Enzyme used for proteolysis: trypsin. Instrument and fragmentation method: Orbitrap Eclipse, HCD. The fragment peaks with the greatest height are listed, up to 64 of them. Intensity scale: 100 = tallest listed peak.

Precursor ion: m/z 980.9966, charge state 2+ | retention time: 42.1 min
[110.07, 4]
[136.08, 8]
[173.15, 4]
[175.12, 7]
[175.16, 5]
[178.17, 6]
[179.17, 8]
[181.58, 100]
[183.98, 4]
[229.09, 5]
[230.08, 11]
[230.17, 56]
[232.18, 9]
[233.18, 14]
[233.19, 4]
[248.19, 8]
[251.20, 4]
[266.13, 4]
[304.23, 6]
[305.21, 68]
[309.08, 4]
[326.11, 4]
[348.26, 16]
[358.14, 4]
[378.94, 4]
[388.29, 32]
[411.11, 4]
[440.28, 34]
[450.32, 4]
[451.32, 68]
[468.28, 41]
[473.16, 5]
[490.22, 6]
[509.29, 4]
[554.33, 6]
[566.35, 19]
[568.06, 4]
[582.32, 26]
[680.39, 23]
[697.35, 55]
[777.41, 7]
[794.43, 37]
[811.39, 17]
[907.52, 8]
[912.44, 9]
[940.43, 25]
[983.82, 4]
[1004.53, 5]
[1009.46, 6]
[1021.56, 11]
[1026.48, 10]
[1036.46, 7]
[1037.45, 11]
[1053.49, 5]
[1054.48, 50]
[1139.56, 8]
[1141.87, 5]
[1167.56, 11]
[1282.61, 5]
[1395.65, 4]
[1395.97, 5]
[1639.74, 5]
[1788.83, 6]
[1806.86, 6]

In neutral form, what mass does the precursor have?
1959.979 Da, obtained as 2 × (m/z − 1.00728).

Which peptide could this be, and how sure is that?
* (+304.21)-YNDNENINNDK(+304.21): very high, 99%

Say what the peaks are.
mz,ion
136.08,Imm-Y
229.09,int NN
230.08,int ND
305.21,intact tag
358.14,int NEN
440.28,a1
451.32,y1
468.28,b1
473.16,int NDNE
554.33,a2
566.35,y2
582.32,b2
680.39,y3
697.35,b3
777.41,y4-NH3
794.43,y4
811.39,b4
907.52,y5
912.44,a5
940.43,b5
1004.53,y6-NH3
1021.56,y6
1026.48,a6
1036.46,b6-H2O
1037.45,b6-NH3
1054.48,b6
1139.56,a7
1167.56,b7
1395.65,b9